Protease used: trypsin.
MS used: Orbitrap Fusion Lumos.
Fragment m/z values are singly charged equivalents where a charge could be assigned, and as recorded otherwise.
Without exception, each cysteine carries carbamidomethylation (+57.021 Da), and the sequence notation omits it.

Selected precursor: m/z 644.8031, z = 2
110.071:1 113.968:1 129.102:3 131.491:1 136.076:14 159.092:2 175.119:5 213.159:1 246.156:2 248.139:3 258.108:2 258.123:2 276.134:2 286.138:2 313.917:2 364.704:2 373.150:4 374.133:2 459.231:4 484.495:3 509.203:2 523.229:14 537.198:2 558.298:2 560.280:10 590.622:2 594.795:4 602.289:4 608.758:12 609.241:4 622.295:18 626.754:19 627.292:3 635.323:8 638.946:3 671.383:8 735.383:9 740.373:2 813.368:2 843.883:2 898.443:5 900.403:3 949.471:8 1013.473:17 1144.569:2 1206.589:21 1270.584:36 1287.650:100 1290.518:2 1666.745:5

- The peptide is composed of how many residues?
  10 residues.

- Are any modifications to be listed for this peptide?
  Yes, report oxidation on M9.

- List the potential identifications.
  QFDYLVNSM(+15.99)R (secure, 99%)

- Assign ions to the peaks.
  136.08,Y immonium
175.12,y1
248.14,a2
258.12,b2-18
276.13,b2
373.15,b3-18
374.13,b3-17
459.23,y4-64
523.23,y4
537.20,b4-17
558.30,y5-64
622.30,y5
671.38,y6-64
735.38,y6
898.44,y7
949.47,y8-64
1013.47,y8

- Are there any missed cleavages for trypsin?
  Missed sites: 0.

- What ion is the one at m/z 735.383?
  m/z 735.383 is due to y6, that is, the last 6 residues (LVNSMR), charge 1+.

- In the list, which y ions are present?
  y1, y4, y5, y6, y7 and y8.

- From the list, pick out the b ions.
  b2.